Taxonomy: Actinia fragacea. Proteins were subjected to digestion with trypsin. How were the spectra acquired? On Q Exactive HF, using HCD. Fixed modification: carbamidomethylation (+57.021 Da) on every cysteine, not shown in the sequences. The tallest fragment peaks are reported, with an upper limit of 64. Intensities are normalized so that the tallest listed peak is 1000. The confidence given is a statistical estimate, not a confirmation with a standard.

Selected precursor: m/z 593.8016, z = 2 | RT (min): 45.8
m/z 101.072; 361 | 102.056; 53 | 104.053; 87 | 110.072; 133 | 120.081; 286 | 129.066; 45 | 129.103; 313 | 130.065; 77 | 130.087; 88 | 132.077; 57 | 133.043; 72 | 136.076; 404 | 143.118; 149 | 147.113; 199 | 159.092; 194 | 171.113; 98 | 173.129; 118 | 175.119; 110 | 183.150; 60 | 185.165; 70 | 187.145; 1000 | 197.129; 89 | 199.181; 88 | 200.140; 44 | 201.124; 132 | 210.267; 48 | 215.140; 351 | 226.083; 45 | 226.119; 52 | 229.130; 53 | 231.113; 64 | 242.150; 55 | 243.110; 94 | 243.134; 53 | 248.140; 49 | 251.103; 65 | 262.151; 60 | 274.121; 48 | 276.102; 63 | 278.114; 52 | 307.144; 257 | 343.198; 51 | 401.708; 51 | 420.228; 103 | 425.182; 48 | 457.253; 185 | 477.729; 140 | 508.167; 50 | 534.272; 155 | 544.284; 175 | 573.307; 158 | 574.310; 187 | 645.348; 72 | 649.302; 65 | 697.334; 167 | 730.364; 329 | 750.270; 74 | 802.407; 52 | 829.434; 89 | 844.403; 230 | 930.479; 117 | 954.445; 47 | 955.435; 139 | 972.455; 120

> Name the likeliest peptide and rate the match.
1. TLQFYNLCK | secure

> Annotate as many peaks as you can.
ion	m/z
immonium Q	101.072
immonium F	120.081
y1-H2O	129.103
y1-NH3	130.087
immonium C(cam)	133.043
immonium Y	136.076
y1	147.113
a2	187.145
b2-H2O	197.129
b2	215.140
int. LQ	242.150
int. LC	274.121
int. YN	278.114
y2	307.144
b3	343.198
y3	420.228
int. FYN	425.182
y4	534.272
y5	697.334
y6	844.403
y7-NH3	955.435
y7	972.455

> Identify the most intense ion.
The ion a2 accounts for m/z 187.145: the first 2 residues (TL), charge 1+, minus CO.

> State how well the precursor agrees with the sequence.
From the calculated m/z, 593.7999, an error of +2.9 ppm follows.

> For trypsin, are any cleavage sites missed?
Count: 0.